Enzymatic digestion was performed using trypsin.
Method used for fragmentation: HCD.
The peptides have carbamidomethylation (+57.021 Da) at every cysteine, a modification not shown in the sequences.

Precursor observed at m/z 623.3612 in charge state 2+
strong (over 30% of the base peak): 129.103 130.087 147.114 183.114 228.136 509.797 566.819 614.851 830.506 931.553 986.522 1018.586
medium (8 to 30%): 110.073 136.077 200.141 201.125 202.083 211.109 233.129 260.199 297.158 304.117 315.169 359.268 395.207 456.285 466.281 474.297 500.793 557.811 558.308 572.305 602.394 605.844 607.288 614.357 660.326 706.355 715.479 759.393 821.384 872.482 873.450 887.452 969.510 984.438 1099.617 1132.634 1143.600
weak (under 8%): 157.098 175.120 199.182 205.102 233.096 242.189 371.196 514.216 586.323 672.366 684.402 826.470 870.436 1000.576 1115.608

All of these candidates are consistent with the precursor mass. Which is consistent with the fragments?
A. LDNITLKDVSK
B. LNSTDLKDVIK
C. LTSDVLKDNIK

Choice B (LNSTDLKDVIK).

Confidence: 0.99
Peak labels: y9 1018.586, y10 2+ 566.819, y1 147.114, b2 228.136, y9 2+ 509.797, y1-H2O 129.103, y7 830.506, y8 931.553, b9 986.522, y1-NH3 130.087, p-NH3 2+ 614.851, y6 715.479, b2-NH3 211.109, y4 474.297, y2 260.199, y3 359.268, y10-NH3 2+ 558.308, b8 887.452, y5 602.394, y10 1132.634, y4-H2O 456.285, a2 200.141, b3 315.169, p-H2O 2+ 614.357, b10 1099.617, y9-H2O 2+ 500.793, y8 2+ 466.281, y10-H2O 2+ 557.811, b3-H2O 297.158, int. STD 304.117, int. NS 202.083, y9-H2O 1000.576, b5-NH3 514.216, y2-H2O 242.189, y10-NH3 1115.608